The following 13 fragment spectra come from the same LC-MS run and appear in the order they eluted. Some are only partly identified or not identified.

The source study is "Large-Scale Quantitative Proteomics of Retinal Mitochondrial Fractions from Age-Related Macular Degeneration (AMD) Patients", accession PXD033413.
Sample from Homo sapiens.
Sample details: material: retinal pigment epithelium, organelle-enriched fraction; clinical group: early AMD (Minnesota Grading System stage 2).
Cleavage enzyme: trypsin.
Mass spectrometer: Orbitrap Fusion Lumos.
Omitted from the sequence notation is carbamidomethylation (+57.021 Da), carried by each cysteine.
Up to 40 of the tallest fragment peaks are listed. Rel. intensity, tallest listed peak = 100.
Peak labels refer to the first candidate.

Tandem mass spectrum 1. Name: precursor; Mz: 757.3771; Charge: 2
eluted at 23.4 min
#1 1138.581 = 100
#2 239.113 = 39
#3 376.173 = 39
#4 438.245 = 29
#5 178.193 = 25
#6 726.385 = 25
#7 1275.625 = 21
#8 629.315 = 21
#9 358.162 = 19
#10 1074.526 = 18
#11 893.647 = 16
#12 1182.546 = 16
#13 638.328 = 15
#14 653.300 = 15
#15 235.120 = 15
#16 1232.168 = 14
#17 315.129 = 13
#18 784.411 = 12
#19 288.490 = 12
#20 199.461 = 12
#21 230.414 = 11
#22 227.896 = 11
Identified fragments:
- int(HP), 235.12
- b2, 239.11
- b3-H2O, 358.16
- b3, 376.17
- y11-H2O++, 629.32
- y11++, 638.33
- y6, 726.39
- y10, 1138.58
- y11, 1275.63
Leading candidate: THHPISDHEATLR
Certainty: 75%
Alternatives: THHPLSDHEATLR, 10%

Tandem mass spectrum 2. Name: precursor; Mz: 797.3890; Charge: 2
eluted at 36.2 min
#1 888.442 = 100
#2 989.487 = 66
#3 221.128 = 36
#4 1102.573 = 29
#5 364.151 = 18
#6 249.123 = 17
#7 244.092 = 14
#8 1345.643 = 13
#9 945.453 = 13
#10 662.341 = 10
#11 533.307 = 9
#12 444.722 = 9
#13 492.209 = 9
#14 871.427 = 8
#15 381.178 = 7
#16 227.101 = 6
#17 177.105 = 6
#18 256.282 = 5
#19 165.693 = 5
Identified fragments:
- a2, 221.13
- int(PE), 227.10
- int(DQ), 244.09
- b2, 249.12
- b3, 364.15
- y7++, 444.72
- b4, 492.21
- y4, 533.31
- y5, 662.34
- y7-NH3, 871.43
- y7, 888.44
- y8, 989.49
- y9, 1102.57
- y11, 1345.64
Leading candidate: TFDQLTPEESKE[Methyl]R
Certainty: 55%
Alternatives: TFDQLTPEESKER[Methyl], 20%; TFDQLTPEESK[Methyl]ER, 5%; TFDQLTPEE[Methyl]SKER, 5%

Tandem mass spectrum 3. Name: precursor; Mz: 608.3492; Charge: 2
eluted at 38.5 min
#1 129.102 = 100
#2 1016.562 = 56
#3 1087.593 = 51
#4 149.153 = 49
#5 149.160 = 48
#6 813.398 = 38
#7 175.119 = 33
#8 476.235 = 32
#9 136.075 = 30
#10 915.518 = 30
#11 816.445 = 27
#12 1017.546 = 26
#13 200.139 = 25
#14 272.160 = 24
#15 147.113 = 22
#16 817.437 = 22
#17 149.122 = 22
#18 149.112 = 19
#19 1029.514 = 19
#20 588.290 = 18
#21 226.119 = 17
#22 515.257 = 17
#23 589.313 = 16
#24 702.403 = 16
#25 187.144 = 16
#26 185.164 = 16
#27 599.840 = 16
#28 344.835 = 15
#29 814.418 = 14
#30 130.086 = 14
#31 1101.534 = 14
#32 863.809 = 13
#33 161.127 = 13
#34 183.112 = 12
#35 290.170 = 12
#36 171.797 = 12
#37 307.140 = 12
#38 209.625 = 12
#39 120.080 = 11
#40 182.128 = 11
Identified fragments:
- y1-H2O, 129.10
- y1-NH3, 130.09
- y1, 147.11
- b2-H2O, 182.13
- b2-NH3, 183.11
- b2, 200.14
- y2-H2O, 272.16
- y2, 290.17
- y4, 476.24
- y5, 589.31
- p-NH3++, 599.84
- y6, 702.40
- y7, 816.45
- y8, 915.52
- y9, 1016.56
- y10, 1087.59
Leading candidate: KATVNLLGEE[Methyl]K
Certainty: 90%

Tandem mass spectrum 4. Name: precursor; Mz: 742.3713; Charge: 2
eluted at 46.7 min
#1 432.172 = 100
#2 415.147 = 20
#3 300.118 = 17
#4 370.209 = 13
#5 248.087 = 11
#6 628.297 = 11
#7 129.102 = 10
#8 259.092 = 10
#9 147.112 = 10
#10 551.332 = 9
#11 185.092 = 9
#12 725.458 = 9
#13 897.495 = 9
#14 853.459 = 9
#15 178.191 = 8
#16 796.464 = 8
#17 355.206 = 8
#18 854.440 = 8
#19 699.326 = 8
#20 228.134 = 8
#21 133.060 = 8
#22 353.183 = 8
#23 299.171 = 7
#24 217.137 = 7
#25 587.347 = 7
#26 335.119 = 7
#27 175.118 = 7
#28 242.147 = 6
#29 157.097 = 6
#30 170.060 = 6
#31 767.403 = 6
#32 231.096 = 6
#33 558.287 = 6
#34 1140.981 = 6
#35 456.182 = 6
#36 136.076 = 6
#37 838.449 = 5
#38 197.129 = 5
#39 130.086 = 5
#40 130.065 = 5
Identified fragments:
- int(VG-CO), 129.10
- y1, 133.06
- int(VG), 157.10
- int(PS), 185.09
- int(PV), 197.13
- b2, 228.13
- y2, 248.09
- b3, 299.17
- int(PSD), 300.12
- y3, 335.12
- b4-NH3, 353.18
- b4, 370.21
- y4-NH3, 415.15
- y4, 432.17
- y6, 628.30
- y7, 699.33
- b9-H2O, 767.40
Leading candidate: VQAAVGTSAAPVPSDN
Certainty: 99%

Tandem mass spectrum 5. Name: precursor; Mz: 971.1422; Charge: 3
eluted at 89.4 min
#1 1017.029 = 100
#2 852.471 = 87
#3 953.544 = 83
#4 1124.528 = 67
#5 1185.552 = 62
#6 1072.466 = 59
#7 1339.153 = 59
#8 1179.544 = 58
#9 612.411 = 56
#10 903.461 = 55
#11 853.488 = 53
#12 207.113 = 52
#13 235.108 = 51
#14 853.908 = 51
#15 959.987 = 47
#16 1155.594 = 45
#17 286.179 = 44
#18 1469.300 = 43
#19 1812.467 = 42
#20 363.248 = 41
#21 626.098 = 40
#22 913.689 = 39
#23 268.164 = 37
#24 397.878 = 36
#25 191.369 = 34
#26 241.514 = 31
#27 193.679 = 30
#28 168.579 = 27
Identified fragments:
- a2, 207.11
- b2, 235.11
- y14++, 853.91
- y16++, 959.99
- y9, 1179.54
Leading candidate: YASEDAELLLVGNKLDCETDREITR selected as M+1
Certainty: 60%

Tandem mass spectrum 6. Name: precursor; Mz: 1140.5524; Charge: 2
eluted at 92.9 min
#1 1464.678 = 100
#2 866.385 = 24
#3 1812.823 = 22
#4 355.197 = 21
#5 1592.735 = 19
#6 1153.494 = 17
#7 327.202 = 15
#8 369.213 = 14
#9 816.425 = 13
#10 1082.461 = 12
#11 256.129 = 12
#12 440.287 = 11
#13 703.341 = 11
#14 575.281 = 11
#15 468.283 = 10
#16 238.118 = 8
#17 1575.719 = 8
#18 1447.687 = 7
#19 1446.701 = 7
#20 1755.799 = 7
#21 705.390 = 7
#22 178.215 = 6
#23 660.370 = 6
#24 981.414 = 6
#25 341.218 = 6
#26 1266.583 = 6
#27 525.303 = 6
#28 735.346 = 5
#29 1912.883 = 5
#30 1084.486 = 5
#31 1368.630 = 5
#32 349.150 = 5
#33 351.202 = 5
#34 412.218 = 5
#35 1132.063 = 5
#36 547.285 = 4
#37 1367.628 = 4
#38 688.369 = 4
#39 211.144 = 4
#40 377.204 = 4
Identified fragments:
- b2, 211.14
- int(PSA-H2O), 238.12
- int(PSA), 256.13
- a4, 341.22
- int(GYQ), 349.15
- b4-H2O, 351.20
- int(PSAV), 355.20
- b4, 369.21
- int(PSAVG), 412.22
- a5, 440.29
- b5, 468.28
- b6, 525.30
- int(PSAVGY), 575.28
- a7, 660.37
- b7, 688.37
- y6, 735.35
- b8, 816.43
- y7, 866.39
- y8, 981.41
- y9, 1082.46
- y10, 1153.49
- y11, 1266.58
- y12, 1367.63
- y12 isotope, 1368.63
- y13, 1464.68
- y14-NH3, 1575.72
- y14, 1592.74
- y15, 1755.80
- y16, 1812.82
Leading candidate: IPSAVGYQPTLATDMGTMQE[Methyl]R
Certainty: 65%
Alternatives: IPSAVGYQPTLATDMGTMQER[Methyl], 20%

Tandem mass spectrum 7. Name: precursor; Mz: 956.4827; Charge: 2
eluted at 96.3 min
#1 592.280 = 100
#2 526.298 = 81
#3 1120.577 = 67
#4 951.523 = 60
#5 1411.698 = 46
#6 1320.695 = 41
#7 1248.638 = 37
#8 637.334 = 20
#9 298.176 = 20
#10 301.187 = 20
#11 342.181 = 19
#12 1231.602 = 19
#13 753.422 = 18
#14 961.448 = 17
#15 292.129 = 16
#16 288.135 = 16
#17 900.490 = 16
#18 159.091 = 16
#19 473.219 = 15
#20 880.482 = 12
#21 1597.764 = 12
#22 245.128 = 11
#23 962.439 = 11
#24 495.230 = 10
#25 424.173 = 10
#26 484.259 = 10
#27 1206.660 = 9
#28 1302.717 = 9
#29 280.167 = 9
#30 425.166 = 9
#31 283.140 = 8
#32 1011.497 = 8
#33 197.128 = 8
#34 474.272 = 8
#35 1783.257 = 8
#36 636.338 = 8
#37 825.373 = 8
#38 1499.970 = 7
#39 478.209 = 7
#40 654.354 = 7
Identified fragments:
- b3-NH3, 280.17
- int(PPF), 342.18
- y4, 495.23
- y5, 592.28
- b6-NH3, 636.34
- b8, 880.48
- b9, 951.52
- y9, 961.45
- b12, 1206.66
- b13, 1320.70
- y15-H2O, 1597.76
Leading candidate: KPADLQNLAPGTNPPFMT
Certainty: 90%

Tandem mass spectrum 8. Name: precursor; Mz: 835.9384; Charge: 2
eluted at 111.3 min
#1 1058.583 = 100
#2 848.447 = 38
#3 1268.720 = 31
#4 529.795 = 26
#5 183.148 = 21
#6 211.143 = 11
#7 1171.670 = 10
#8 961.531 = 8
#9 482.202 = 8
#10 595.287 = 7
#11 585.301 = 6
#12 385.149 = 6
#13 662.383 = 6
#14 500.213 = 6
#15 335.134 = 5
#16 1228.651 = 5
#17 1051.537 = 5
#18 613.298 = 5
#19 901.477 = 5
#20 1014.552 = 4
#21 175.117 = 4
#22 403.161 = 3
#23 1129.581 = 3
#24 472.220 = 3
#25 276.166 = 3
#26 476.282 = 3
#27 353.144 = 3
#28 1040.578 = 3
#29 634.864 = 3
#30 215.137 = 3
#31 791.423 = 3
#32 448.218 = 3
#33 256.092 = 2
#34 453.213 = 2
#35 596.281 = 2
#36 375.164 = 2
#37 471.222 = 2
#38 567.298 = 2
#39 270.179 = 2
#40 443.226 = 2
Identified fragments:
- y1, 175.12
- int(PL-CO), 183.15
- int(PL), 211.14
- b3, 256.09
- y2, 276.17
- a4, 375.16
- b4-H2O, 385.15
- b4, 403.16
- a5, 472.22
- y4, 476.28
- b5-H2O, 482.20
- b5, 500.21
- y10++, 529.80
- a6, 585.30
- b6-H2O, 595.29
- b6, 613.30
- y12++, 634.86
- y6, 662.38
- y7, 791.42
- y8, 848.45
- y9, 961.53
- y10-H2O, 1040.58
- y10, 1058.58
- y11, 1171.67
- y12, 1268.72
Leading candidate: D[Dehydrated]GTFPLPIGESVTVTR
Certainty: 60%
Alternatives: DGT[Dehydrated]FPLPIGESVTVTR, 25%

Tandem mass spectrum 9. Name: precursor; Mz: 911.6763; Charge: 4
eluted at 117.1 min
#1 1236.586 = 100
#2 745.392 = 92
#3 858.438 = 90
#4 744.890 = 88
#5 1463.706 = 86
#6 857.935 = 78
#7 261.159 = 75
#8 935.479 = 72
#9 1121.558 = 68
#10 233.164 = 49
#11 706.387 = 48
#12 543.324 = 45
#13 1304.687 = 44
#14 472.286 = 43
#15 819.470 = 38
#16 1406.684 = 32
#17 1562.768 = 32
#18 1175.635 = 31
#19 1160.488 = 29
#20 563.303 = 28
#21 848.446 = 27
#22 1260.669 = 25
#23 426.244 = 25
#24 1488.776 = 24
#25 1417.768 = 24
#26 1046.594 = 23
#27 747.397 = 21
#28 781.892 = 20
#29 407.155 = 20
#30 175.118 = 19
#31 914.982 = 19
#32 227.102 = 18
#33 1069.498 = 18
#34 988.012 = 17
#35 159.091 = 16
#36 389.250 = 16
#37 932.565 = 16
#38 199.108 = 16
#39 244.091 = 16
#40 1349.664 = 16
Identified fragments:
- immonium W, 159.09
- y1, 175.12
- y4, 426.24
- y5, 563.30
- y14++, 744.89
- y14++ isotope, 745.39
- y16++, 857.94
- y16++ isotope, 858.44
- y18++, 988.01
- b10, 1160.49
- y12, 1260.67
- y14, 1488.78
Leading candidate: KVDSDDQWGEYSCVFLPEPMGTANIQLHGPPR
Certainty: 90%

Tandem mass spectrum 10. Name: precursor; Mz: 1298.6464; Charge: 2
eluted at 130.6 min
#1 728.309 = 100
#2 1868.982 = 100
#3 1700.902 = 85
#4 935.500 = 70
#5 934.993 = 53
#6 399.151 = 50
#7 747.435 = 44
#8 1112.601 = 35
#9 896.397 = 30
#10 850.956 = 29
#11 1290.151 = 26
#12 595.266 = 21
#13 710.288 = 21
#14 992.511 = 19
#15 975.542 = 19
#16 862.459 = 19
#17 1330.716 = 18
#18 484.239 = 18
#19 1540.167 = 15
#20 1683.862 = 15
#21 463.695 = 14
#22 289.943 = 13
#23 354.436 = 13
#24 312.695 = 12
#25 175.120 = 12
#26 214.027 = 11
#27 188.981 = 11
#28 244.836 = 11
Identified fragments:
- y1, 175.12
- b4, 399.15
- b6-H2O, 595.27
- b7-H2O, 710.29
- b7, 728.31
- y7, 747.44
- y16++, 850.96
- y8, 862.46
- b9, 896.40
- y18++, 934.99
- y18++ isotope, 935.50
- y9, 975.54
- y19++, 992.51
- y10, 1112.60
- p-NH3++, 1290.15
- y12, 1330.72
- y16-NH3, 1683.86
- y16, 1700.90
- y18, 1868.98
Leading candidate: PADDLTDPAPATTFAHLDATTVLSR
Certainty: 90%

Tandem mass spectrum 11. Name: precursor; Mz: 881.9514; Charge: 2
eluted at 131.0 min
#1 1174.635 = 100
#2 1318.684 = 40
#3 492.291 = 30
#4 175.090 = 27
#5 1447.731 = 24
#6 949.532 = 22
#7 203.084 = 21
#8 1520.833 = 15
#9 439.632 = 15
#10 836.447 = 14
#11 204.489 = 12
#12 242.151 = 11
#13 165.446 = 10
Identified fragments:
- a2, 175.09
- b2, 203.08
- y4, 492.29
- y7, 836.45
- y8, 949.53
- y10, 1174.64
- y12, 1318.68
- y13, 1447.73
Leading candidate: AMLEGSPQLNMVGLFR
Certainty: 90%

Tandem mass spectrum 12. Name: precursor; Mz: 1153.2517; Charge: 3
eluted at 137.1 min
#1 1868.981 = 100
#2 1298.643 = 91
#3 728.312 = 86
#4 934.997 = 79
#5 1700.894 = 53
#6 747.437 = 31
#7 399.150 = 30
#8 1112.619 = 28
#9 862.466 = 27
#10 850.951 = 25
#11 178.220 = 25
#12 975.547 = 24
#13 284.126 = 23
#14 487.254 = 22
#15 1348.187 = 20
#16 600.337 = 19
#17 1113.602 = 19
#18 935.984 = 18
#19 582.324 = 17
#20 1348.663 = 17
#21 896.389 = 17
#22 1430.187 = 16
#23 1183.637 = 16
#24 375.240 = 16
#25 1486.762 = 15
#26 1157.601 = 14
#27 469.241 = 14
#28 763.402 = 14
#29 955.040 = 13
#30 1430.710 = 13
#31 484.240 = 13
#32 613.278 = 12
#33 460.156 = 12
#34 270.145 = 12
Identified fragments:
- b3-H2O, 270.15
- int(PAD), 284.13
- y3, 375.24
- int(PADD), 399.15
- b5-H2O, 469.24
- b5, 487.25
- b6-H2O, 582.32
- b6, 600.34
- y7, 747.44
- b7, 763.40
- y16++, 850.95
- b8, 862.47
- y18++, 935.00
- y9, 975.55
- y10, 1112.62
- y11, 1183.64
- b25++, 1298.64
- y26++, 1348.19
- y16, 1700.89
- y18, 1868.98
Leading candidate: TSVQAIYVPADDLTDPAPATTFAHLDATTVLSR
Certainty: 90%

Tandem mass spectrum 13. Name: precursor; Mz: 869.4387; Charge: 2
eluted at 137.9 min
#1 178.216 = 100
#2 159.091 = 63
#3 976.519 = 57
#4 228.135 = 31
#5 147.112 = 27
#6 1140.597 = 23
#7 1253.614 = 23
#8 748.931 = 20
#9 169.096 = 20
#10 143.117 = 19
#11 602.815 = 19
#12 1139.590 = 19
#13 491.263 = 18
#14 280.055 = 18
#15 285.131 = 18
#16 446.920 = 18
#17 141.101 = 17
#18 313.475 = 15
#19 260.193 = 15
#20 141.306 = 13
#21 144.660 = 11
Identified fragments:
- a2, 143.12
- y1, 147.11
- immonium W, 159.09
- b3, 228.14
- y4, 491.26
- y8, 976.52
- y9, 1139.59
- y9 isotope, 1140.60
- y10, 1253.61
Leading candidate: GIGAWNYPFQIASWK
Certainty: 90%